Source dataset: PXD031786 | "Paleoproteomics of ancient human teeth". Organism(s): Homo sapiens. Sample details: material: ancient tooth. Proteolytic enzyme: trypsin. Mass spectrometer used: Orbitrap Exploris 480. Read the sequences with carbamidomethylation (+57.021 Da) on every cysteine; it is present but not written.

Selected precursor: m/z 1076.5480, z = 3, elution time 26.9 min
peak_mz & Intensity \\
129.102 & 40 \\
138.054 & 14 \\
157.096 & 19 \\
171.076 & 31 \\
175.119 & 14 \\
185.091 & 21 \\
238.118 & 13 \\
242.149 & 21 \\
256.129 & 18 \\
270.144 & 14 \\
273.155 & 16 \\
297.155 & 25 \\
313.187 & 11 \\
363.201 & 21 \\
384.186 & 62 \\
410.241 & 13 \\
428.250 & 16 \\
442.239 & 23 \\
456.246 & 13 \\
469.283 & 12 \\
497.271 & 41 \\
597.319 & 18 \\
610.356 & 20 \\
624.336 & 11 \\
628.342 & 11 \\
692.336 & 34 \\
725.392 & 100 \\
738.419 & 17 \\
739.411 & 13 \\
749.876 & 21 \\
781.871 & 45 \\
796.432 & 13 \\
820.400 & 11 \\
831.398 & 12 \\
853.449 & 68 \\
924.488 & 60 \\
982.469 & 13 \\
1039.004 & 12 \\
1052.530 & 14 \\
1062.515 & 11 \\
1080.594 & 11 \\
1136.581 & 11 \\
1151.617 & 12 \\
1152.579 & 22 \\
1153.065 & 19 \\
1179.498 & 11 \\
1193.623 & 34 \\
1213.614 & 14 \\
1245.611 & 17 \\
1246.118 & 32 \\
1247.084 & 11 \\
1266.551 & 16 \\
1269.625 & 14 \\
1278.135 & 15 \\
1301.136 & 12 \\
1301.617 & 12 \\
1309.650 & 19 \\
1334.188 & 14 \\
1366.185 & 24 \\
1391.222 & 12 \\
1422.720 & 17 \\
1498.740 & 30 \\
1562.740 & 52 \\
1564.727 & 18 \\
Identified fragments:
175.119 y1 +R
692.336 y6
820.400 y7 +Q
1266.551 y11
1562.740 y14 +PAK
781.871 y14++
831.398 y15++ +V
982.469 y18++ +SNT
1039.004 y19++ +L
1152.579 y21++ +QV
1245.611 y22++ +W
1309.650 y23++ +Q
1366.185 y24++ +L
1422.720 y25++ +I
185.091 b2 +SP
256.129 b3 +A
384.186 b4 +Q
497.271 b5 +I
610.356 b6 +L
738.419 b7 +Q
924.488 b8 +W
1151.617 b10 +QV
628.342 y6-CH4SO
1498.740 y14-CH4SO
749.876 y14-CH4SO++
1213.614 y22-CH4SO++
1301.136 y23-NH3++
1334.188 y24-CH4SO++
238.118 b3-H2O
157.096 a2
242.149 internal QI
297.155 internal PAQ
313.187 internal AQI
410.241 internal PAQI
428.250 internal QVLS
1246.118 y22++ isotope
Peptide: SPAQILQWQVLSNTVPAKSCQAQPTTM[+15.9949]AR, 98%
Formula: C138H227N41O44S2; Error: -0.2 ppm; Explained intensity: 57%; Bond coverage: 15 of 28; Protein's organism: Bos taurus; Precursor neutral mass: 3226.622 Da; Residues whose order the peaks leave open: S1-P2, Q9-V10, S12-T14, P16-K18, S19-A22, P24-A28